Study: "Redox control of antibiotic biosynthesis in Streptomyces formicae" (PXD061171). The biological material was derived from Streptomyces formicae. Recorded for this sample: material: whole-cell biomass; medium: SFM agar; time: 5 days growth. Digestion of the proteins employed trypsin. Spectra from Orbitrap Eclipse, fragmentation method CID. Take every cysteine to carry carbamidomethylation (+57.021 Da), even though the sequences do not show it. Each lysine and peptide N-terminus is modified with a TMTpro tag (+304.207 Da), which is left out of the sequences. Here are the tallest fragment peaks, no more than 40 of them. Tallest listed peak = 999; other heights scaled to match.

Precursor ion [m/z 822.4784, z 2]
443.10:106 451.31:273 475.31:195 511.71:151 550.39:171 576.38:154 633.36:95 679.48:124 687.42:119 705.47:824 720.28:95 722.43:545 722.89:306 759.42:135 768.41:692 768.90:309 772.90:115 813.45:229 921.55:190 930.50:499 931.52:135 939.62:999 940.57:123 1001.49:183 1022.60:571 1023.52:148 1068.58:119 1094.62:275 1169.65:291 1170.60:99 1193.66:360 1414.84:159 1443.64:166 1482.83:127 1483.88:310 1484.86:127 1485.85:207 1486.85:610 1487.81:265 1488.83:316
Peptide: GITEPYEVK (confidence 99%)
Error: -0.3 ppm; Observed mass: 1642.942 Da; Order not fixed by the main ion series: G1-I2, E4-E7
Peak assignments: 451.31 is y_1 +K, 550.39 is y_2 +V, 1068.58 is y_6, 1169.65 is y_7 +T, 475.31 is b_2 +GI, 576.38 is b_3 +T, 1094.62 is b_7, 1193.66 is b_8 +V, 921.55 is y_5-H2O, 633.36 is y_8-NH3²⁺, 687.42 is b_4-H2O, 813.45 is precursor-H2O²⁺